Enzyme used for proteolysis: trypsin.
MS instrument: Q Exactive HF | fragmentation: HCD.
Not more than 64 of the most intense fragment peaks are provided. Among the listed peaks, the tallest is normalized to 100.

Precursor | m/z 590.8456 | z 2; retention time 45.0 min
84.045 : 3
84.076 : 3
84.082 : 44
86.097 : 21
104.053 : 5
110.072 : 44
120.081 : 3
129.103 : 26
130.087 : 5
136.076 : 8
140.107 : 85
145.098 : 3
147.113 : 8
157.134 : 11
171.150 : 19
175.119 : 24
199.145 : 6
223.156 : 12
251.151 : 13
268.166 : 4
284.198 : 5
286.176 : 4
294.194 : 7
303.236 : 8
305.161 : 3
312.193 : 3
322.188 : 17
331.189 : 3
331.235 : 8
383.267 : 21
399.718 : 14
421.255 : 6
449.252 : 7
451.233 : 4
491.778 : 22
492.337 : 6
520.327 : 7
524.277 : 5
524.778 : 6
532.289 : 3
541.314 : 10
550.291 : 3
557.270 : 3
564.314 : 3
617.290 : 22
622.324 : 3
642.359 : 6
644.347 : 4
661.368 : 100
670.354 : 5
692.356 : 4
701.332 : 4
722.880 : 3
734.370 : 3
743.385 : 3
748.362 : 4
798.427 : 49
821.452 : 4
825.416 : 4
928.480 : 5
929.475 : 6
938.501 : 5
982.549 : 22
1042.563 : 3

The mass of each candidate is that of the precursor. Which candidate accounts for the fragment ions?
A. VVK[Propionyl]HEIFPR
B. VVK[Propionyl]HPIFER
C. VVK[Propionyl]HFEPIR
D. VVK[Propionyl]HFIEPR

The peptide is VVK[Propionyl]HPIFER (B). Tally of matched b and y ions: 11 for A, 13 for B, 11 for C and 11 for D.

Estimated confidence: 85%
Fragment assignments: y5 661.368 | y6 798.427 | Imm-H 110.072 | y1 175.119 | y7++ 491.778 | y7 982.549 | Imm-L/I 86.097 | b3 383.267 | a2 171.150 | internal K[Propionyl]H 322.188 | y6++ 399.718 | y8++ 541.314 | b4 520.327 | internal K[Propionyl]H-CO 294.194 | b2 199.145 | internal VK[Propionyl]H 421.255 | internal VK[Propionyl] 284.198 | y5-NH3 644.347 | y3 451.233 | Imm-E-H2O 84.045 | y5++ 331.189 | y4 564.314 | Imm-F 120.081